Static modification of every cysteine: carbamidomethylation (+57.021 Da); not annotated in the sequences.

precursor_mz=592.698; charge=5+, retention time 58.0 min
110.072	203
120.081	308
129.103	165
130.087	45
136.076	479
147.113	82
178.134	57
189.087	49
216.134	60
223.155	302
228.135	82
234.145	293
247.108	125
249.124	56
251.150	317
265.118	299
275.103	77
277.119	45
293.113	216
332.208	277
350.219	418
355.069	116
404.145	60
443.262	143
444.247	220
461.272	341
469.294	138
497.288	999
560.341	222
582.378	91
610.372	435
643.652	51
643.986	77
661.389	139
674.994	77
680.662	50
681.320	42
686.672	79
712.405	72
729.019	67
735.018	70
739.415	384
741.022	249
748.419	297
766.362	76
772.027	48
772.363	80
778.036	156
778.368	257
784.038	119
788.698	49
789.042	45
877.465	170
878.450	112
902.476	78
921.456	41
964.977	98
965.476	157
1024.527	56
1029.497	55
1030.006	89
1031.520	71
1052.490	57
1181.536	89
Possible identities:
* HIVFLEYESSEKEKDTFESTVQVSK (99%)
Mods: none | Bond coverage: 16 of 24 | Source protein: Phosphatidylinositol-3,5-bisphosphate 3-phosphatase MTMR14 (MTMR14, Q8NCE2) | Protein positions: 88-112 | Protein's organism: Homo sapiens | Neutral mass: 2958.454 Da | Order taken from the database: H1-I2, S10-T16, Q22-V23
Assignments: b4 at 497.288 | immonium Y at 136.076 | b5 at 610.372 | b3 at 350.219 | b6 at 739.415 | y4 at 461.272 | b2 at 251.150 | immonium F at 120.081 | a2 at 223.155 | EY-CO internal at 265.118 | y7 at 748.419 | y2 at 234.145 | b3-H2O at 332.208 | y19^3 at 741.022 | y5 at 560.341 | y4-NH3 at 444.247 | EY internal at 293.113 | immonium H at 110.072 | y8 at 877.465 | y1-H2O at 129.103 | y17^2 13C at 965.476 | y4-H2O at 443.262 | y6 at 661.389 | a4 at 469.294 | y20^3 at 784.038 | y17^2 at 964.977 | a5 at 582.378 | y18^2 13C at 1030.006 | VQ internal at 228.135 | y1 at 147.113 | y18^3 at 686.672 | b7 at 902.476 | EY-H2O internal at 275.103 | y17^3 13C at 643.986 | b8 at 1031.520 | y2-H2O at 216.134 | y9 at 1024.527 | TF internal at 249.124 | y18^2 at 1029.497 | y17^3 at 643.652 | ST internal at 189.087 | FE internal at 277.119 | y1-NH3 at 130.087 | y16^2 at 921.456

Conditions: Sample origin: Homo sapiens. Proteins were digested with trypsin. These are HCD spectra.